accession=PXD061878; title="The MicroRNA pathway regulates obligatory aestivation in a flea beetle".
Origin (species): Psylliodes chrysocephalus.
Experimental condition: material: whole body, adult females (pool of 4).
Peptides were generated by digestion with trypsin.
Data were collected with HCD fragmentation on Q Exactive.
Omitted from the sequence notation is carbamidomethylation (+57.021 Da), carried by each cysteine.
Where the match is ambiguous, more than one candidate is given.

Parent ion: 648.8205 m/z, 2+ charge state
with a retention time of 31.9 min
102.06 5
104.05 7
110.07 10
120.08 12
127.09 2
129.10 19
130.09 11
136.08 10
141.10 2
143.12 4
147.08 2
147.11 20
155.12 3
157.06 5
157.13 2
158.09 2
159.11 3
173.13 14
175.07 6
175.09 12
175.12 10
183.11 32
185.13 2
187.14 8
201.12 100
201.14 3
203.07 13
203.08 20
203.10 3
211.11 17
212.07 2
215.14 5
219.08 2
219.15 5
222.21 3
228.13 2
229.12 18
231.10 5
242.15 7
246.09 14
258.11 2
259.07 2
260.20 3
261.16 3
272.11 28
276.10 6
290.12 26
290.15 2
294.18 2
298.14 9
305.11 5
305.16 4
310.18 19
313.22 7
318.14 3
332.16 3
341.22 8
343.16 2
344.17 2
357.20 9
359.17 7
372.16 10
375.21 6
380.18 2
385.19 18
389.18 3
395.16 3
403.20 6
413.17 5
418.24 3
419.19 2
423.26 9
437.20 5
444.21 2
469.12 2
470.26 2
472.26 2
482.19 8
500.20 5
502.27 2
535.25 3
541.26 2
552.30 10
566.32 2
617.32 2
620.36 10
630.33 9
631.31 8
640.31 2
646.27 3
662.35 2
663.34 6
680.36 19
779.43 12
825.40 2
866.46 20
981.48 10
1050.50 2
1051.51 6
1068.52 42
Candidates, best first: {"EVSDSVQELYK": "99%"}
Mods: none | Formula: C56H89N13O22 | Calculated monoisotopic mass: 1295.6245 Da | Precursor mass error: +1.5 ppm | Bonds covered: 9 of 10 | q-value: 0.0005 | Protein: DUF8206 domain-containing protein (PSYICH_LOCUS11019, A0A9P0CYN2) | Measured neutral mass: 1295.626 Da | Order taken from the database: E1-V2
Annotated peaks:
102.06 → a1
129.10 → y1-H2O
130.09 → y1-NH3
136.08 → imm Y
147.11 → y1
175.07 → internal SD-CO
201.12 → a2
203.07 → internal SD
211.11 → b2-H2O
228.13 → internal VQ
229.12 → b2
258.11 → internal QE
298.14 → b3-H2O
310.18 → y2
413.17 → b4-H2O
423.26 → y3
444.21 → internal SVQE
470.26 → internal VQEL
500.20 → b5-H2O
552.30 → y4
640.31 → precursor-NH3++
662.35 → y5-H2O
663.34 → y5-NH3
680.36 → y5
779.43 → y6
866.46 → y7
981.48 → y8
1050.50 → y9-H2O
1051.51 → y9-NH3
1068.52 → y9